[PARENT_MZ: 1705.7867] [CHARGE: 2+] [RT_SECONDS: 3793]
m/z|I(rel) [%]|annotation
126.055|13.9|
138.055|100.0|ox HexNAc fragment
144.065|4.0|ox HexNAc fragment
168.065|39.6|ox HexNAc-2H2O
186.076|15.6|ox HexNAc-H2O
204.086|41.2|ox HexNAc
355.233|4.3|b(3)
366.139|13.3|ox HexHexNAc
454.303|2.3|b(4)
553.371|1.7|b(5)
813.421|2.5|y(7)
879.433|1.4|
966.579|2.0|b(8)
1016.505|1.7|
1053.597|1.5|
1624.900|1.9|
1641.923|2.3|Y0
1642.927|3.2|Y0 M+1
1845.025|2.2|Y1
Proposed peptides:
1. LLQVVYLHSNNITK with an N-glycan of about 1769 Da, composition not settled [90%]
Observed mass: 3409.559 Da

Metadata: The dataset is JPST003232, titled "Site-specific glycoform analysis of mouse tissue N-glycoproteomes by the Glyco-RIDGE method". Sample: Mus musculus. Recorded for this sample: material: stomach. Proteins were cut into peptides with trypsin. The data come from LTQ Orbitrap Velos.